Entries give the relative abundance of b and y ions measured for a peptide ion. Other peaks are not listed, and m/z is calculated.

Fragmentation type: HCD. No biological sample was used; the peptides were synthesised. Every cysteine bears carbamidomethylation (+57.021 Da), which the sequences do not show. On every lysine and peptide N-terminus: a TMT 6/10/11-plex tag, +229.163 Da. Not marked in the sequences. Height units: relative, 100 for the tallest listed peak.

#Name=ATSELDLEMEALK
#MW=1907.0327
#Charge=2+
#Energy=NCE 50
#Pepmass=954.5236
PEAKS
1. (301.207 100%) <b1>
2. (376.276 41%) <y1>
3. (402.255 54%) <b2>
4. (489.287 44%) <b3>
5. (489.360 10%) <y2>
6. (560.397 6%) <y3>
7. (618.330 66%) <b4>
8. (689.440 2%) <y4>
9. (731.414 16%) <b5>
10. (820.480 1%) <y5>
11. (846.441 87%) <b6>
12. (959.525 6%) <b7>
13. (1088.567 5%) <b8>
END

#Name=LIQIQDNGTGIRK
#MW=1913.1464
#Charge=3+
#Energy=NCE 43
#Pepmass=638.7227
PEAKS
1. (323.234 1%) <y3^2+>
2. (343.254 100%) <b1>
3. (351.745 4%) <y4^2+>
4. (376.276 55%) <y1>
5. (402.269 4%) <y5^2+>
6. (430.779 7%) <y6^2+>
7. (456.338 67%) <b2>
8. (487.801 61%) <y7^2+>
9. (532.377 2%) <y2>
10. (545.314 3%) <y8^2+>
11. (584.397 83%) <b3>
12. (609.344 7%) <y9^2+>
13. (665.886 8%) <y10^2+>
14. (697.481 20%) <b4>
15. (702.482 2%) <y4>
16. (729.915 9%) <y11^2+>
17. (786.457 11%) <y12^2+>
18. (825.540 6%) <b5>
19. (940.567 11%) <b6>
20. (974.594 12%) <y7>
21. (1054.609 2%) <b7>
22. (1089.621 6%) <y8>
23. (1217.680 8%) <y9>
24. (1330.764 4%) <y10>
25. (1458.823 2%) <y11>
END

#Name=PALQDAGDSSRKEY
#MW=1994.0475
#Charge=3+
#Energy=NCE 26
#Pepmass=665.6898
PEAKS
1. (398.260 4%) <b2>
2. (456.261 2%) <y5^2+>
3. (499.777 73%) <y6^2+>
4. (511.344 6%) <b3>
5. (557.291 1%) <y7^2+>
6. (585.801 1%) <y8^2+>
7. (621.320 100%) <y9^2+>
8. (639.403 3%) <b4>
9. (664.344 3%) <b11^2+>
10. (668.382 4%) <y3>
11. (678.833 3%) <y10^2+>
12. (742.863 2%) <y11^2+>
13. (754.430 39%) <b5>
14. (799.405 1%) <y12^2+>
15. (882.488 1%) <b7>
16. (997.515 14%) <b8>
17. (998.547 11%) <y6>
END

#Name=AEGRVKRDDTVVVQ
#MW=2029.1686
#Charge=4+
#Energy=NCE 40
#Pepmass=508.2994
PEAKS
1. (147.076 93%) <y1>
2. (246.145 10%) <y2>
3. (430.250 32%) <b2>
4. (457.614 29%) <b8^3+>
5. (495.956 50%) <b9^3+>
6. (515.309 32%) <y11^3+>
7. (529.639 36%) <b10^3+>
8. (534.316 11%) <y12^3+>
9. (562.661 100%) <b11^3+>
10. (595.684 52%) <b12^3+>
11. (743.431 13%) <b9^2+>
12. (793.954 12%) <b10^2+>
13. (843.489 15%) <b11^2+>
END

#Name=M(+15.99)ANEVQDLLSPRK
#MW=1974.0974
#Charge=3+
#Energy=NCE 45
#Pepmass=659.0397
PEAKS
1. (315.218 15%) <y3^2+>
2. (358.734 7%) <y4^2+>
3. (376.276 100%) <y1>
4. (377.206 7%) <b1>
5. (415.276 9%) <y5^2+>
6. (471.819 64%) <y6^2+>
7. (529.332 5%) <y7^2+>
8. (593.361 8%) <y8^2+>
9. (629.430 17%) <y3>
10. (691.328 20%) <b4>
11. (707.417 7%) <y10^2+>
12. (716.462 19%) <y4>
13. (764.438 10%) <y11^2+>
14. (790.397 10%) <b5>
15. (799.957 8%) <y12^2+>
16. (829.546 15%) <y5>
17. (942.630 24%) <y6>
18. (1057.657 12%) <y7>
19. (1185.715 19%) <y8>
20. (1284.784 5%) <y9>
21. (1598.906 8%) <y12>
22. (1599.836 9%) <b12>
END

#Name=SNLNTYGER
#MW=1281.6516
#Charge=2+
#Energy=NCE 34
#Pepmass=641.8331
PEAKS
1. (175.119 100%) <y1>
2. (304.162 3%) <y2>
3. (317.202 24%) <b1>
4. (361.183 8%) <y3>
5. (431.245 23%) <b2>
6. (524.246 11%) <y4>
7. (544.329 25%) <b3>
8. (625.294 11%) <y5>
9. (658.372 45%) <b4>
10. (739.337 16%) <y6>
11. (759.420 47%) <b5>
12. (852.421 10%) <y7>
13. (922.483 27%) <b6>
14. (966.464 16%) <y8>
15. (979.505 17%) <b7>
16. (1108.547 40%) <b8>
END

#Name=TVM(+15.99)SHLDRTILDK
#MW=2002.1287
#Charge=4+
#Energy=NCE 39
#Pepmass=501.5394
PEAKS
1. (302.697 2%) <y3^2+>
2. (331.218 26%) <b1>
3. (376.276 72%) <y1>
4. (395.880 5%) <b8^3+>
5. (401.210 5%) <b5^2+>
6. (429.562 6%) <b9^3+>
7. (430.286 50%) <b2>
8. (447.268 18%) <y9^3+>
9. (467.257 4%) <b10^3+>
10. (476.279 2%) <y10^3+>
11. (487.813 29%) <y6^2+>
12. (491.303 58%) <y2>
13. (515.265 4%) <b7^2+>
14. (545.327 43%) <y7^2+>
15. (577.322 11%) <b3>
16. (601.869 100%) <y8^2+>
17. (604.387 32%) <y3>
18. (664.354 8%) <b4>
19. (670.398 19%) <y9^2+>
20. (700.382 4%) <b10^2+>
21. (713.914 14%) <y10^2+>
22. (717.471 5%) <y4>
23. (787.432 6%) <y11^2+>
24. (818.518 5%) <y5>
END

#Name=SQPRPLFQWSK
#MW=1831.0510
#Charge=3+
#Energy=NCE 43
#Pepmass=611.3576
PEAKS
1. (317.202 35%) <b1>
2. (349.711 14%) <b4^2+>
3. (376.276 45%) <y1>
4. (398.237 5%) <b5^2+>
5. (445.261 100%) <b2>
6. (454.779 5%) <b6^2+>
7. (463.308 77%) <y2>
8. (528.314 7%) <b7^2+>
9. (542.314 7%) <b3>
10. (592.343 20%) <b8^2+>
11. (645.880 4%) <y8^2+>
12. (649.387 49%) <y3>
13. (685.383 6%) <b9^2+>
14. (694.406 13%) <y9^2+>
15. (698.415 5%) <b4>
16. (728.899 6%) <b10^2+>
17. (777.446 17%) <y4>
18. (924.514 15%) <y5>
19. (1037.598 3%) <y6>
20. (1055.620 6%) <b7>
21. (1134.651 14%) <y7>
22. (1183.678 9%) <b8>
END

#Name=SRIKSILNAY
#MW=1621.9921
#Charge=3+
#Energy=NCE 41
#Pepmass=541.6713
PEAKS
1. (182.081 63%) <y1>
2. (237.155 7%) <b2^2+>
3. (253.118 17%) <y2>
4. (317.202 3%) <b1>
5. (472.326 26%) <b4^2+>
6. (473.303 7%) <b2>
7. (515.842 28%) <b5^2+>
8. (572.384 43%) <b6^2+>
9. (586.387 9%) <b3>
10. (628.926 42%) <b7^2+>
11. (653.906 2%) <y9^2+>
12. (685.948 100%) <b8^2+>
13. (721.466 3%) <b9^2+>
14. (1143.761 3%) <b6>
END

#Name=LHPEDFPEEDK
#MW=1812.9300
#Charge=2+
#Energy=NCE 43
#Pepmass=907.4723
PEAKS
1. (343.254 100%) <b1>
2. (376.276 51%) <y1>
3. (480.313 38%) <b2>
4. (491.303 13%) <y2>
5. (620.345 11%) <y3>
6. (706.409 2%) <b4>
7. (749.388 3%) <y4>
8. (821.435 14%) <b5>
9. (846.441 30%) <y5>
10. (968.504 2%) <b6>
11. (993.509 11%) <y6>
12. (1108.536 4%) <y7>
13. (1237.579 2%) <y8>
14. (1334.631 6%) <y9>
END

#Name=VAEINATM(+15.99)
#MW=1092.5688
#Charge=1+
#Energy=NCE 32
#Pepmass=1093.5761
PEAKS
1. (166.053 3%) <y1>
2. (267.101 4%) <y2>
3. (329.239 30%) <b1>
4. (400.276 25%) <b2>
5. (529.318 100%) <b3>
6. (642.402 50%) <b4>
7. (756.445 69%) <b5>
8. (827.482 43%) <b6>
9. (928.530 29%) <b7>
END

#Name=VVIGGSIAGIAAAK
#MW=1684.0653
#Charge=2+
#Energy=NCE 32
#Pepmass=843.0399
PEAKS
1. (329.239 84%) <b1>
2. (376.276 77%) <y1>
3. (428.307 100%) <b2>
4. (447.313 32%) <y2>
5. (518.350 33%) <y3>
6. (541.391 70%) <b3>
7. (589.387 48%) <y4>
8. (598.413 21%) <b4>
9. (655.434 13%) <b5>
10. (702.471 9%) <y5>
11. (742.466 25%) <b6>
12. (759.493 36%) <y6>
13. (830.530 44%) <y7>
14. (855.550 24%) <b7>
15. (926.587 22%) <b8>
16. (943.614 12%) <y8>
17. (983.609 19%) <b9>
18. (1030.646 8%) <y9>
19. (1087.667 13%) <y10>
20. (1096.693 15%) <b10>
21. (1144.689 47%) <y11>
22. (1167.730 11%) <b11>
23. (1238.767 9%) <b12>
24. (1257.773 30%) <y12>
25. (1309.804 8%) <b13>
26. (1356.841 22%) <y13>
END

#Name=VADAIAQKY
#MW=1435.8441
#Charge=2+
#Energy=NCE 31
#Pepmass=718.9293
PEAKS
1. (182.081 4%) <y1>
2. (329.239 41%) <b1>
3. (400.276 34%) <b2>
4. (515.303 100%) <b3>
5. (539.339 32%) <y2>
6. (586.340 43%) <b4>
7. (628.392 69%) <b8^2+>
8. (667.398 65%) <y3>
9. (699.424 44%) <b5>
10. (738.435 61%) <y4>
11. (770.461 69%) <b6>
12. (851.519 23%) <y5>
13. (898.520 29%) <b7>
14. (922.556 86%) <y6>
15. (1037.583 51%) <y7>
16. (1108.620 70%) <y8>
END